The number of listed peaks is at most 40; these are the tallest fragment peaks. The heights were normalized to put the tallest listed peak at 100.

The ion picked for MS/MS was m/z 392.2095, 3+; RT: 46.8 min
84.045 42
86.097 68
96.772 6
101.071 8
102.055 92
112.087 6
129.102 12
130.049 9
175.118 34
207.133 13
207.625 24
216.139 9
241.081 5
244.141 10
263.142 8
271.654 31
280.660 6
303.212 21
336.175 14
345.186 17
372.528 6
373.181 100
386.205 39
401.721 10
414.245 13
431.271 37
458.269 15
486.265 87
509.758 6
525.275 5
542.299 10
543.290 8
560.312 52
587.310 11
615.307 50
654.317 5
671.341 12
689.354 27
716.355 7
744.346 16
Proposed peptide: RSELEEQKR
ID confidence: 99%
Lower-ranked matches: none in contention
PTMs: none
Molecular formula: C47H83N17O18
Theoretical neutral mass: 1173.6102 Da
Share of listed intensity explained: 91%
Order taken from the database: none
Fragment assignments: imm E-H2O at 84.05; imm L/I at 86.10; imm Q at 101.07; imm E at 102.06; imm R-NH3 at 112.09; y1 at 175.12; y3-NH3²⁺ at 207.63; y3²⁺ at 216.14; b2 at 244.14; y4-H2O²⁺ at 271.65; y4²⁺ at 280.66; y2 at 303.21; y5-H2O²⁺ at 336.18; b3 at 373.18; p-H2O³⁺ at 386.21; y6²⁺ at 401.72; y3-NH3 at 414.25; y3 at 431.27; a4 at 458.27; b4 at 486.27; y8²⁺ at 509.76; y4-H2O at 542.30; y4-NH3 at 543.29; y4 at 560.31; a5 at 587.31; b5 at 615.31; y5-H2O at 671.34; y5 at 689.35; a6 at 716.36; b6 at 744.35

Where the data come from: Sample details: organism: Synechococcus; treatment: cyanophage infection. Enzyme: trypsin. Acquisition: HCD on Q Exactive.